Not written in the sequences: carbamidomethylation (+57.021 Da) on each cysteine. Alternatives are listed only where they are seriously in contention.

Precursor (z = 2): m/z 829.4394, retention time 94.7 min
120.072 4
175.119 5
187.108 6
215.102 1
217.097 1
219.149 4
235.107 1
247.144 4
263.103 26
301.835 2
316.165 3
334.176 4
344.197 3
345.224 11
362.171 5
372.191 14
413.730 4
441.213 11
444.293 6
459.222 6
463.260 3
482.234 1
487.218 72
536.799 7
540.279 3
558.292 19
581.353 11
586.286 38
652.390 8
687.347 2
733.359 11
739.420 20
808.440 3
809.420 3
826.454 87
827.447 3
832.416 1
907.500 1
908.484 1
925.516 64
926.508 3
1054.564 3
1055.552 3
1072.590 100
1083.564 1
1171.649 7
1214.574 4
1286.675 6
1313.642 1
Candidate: [Gln->pyro-Glu]-QLFDVFVSSAHVGLR
Posterior probability: 99%
Close rivals: n/a
PTMs: cyclisation to pyroglutamate on the N-terminus
Mass error: +1.1 ppm
Share of listed intensity explained: 95%
Bond coverage: 11 of 14
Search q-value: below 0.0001
Protein's organism: Sordaria macrospora
Measured neutral mass: 1656.864 Da
Residues whose order the peaks leave open: Q1-F3, G13-L14
Assigned peaks:
y1 175.119
int(VS) 187.108
int(DV) 215.102
int(VF-CO) 219.149
int(FD-CO) 235.107
int(VF) 247.144
int(FD) 263.103
int(FVS-H2O) 316.165
int(FVS) 334.176
a3 344.197
y3 345.224
int(FDV) 362.171
b3 372.191
y8++ 413.730
y4 444.293
a4 459.222
y9++ 463.260
b4 487.218
y10++ 536.799
a5 558.292
y5 581.353
b5 586.286
y6 652.390
b6 733.359
y7 739.420
y8-H2O 808.440
y8-NH3 809.420
y8 826.454
b7 832.416
y9-H2O 907.500
y9-NH3 908.484
y9 925.516
y10-H2O 1054.564
y10-NH3 1055.552
y10 1072.590
y11 1171.649
b11 1214.574
y12 1286.675
b12 1313.642

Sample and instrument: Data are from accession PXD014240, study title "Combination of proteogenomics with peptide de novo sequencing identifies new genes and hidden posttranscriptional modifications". The biological material was derived from Sordaria macrospora. Recorded for this sample: strain: R19027 (wild type); genotype: wild type; genome: PRJNA391581; material: mycelium; time: 7 days; medium: BMM liquid medium; method: trypsin digestion, pH 8. Protein cleavage by trypsin.